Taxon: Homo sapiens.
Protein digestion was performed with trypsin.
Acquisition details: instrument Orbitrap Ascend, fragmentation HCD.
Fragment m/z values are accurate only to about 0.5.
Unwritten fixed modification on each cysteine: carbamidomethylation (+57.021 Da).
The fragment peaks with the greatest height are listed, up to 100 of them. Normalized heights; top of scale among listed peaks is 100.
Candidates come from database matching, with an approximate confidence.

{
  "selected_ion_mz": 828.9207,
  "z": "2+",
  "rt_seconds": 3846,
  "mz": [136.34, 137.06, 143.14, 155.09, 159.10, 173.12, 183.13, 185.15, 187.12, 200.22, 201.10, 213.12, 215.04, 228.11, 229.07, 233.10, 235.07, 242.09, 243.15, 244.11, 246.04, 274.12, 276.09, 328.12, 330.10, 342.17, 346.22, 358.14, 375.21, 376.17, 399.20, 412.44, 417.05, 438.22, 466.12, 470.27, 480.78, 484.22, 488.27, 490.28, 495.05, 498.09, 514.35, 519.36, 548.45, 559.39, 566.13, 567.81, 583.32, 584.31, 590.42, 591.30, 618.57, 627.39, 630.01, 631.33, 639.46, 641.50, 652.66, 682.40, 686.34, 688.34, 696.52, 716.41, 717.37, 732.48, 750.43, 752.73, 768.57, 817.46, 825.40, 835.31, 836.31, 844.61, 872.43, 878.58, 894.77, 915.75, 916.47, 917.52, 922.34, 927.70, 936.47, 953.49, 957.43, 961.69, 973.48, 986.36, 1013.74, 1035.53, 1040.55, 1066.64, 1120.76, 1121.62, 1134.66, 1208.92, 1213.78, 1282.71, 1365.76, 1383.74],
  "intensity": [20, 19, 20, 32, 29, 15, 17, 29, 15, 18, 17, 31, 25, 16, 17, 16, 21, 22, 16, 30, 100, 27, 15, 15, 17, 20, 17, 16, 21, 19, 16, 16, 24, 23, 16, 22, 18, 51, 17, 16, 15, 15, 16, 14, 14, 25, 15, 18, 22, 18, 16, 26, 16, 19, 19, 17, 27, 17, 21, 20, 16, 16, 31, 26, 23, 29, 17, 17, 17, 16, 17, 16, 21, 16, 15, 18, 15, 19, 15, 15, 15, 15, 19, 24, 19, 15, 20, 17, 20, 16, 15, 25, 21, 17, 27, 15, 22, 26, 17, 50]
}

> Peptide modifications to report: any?
Yes, the peptide has a heavy SILAC label on K14.

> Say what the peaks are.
[(155.09, "y1"), (242.09, "y2"), (484.22, "y4"), (583.32, "y5"), (696.52, "y6"), (825.40, "y7"), (953.49, "y8"), (1066.64, "y9"), (1282.71, "y11"), (1383.74, "y12"), (274.12, "b2"), (375.21, "b3"), (490.28, "b4"), (591.30, "b5"), (936.47, "y8-NH3"), (1365.76, "y12-H2O"), (686.34, "b6-H2O"), (246.04, "a2")]

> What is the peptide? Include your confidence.
CITDTLQELVNQSK[Label:13C(6)15N(2)]
Conf.: 99%

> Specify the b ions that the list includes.
b2, b3, b4 and b5.

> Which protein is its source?
Nuclear pore complex protein Nup155 (NUP155, O75694), residues 974 to 987.

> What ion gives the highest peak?
The peak at m/z 246.04 is assigned to a2, which represents the first 2 residues (CI), charge 1+, minus CO.

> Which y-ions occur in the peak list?
y1, y2, y4, y5, y6, y7, y8, y9, y11 and y12.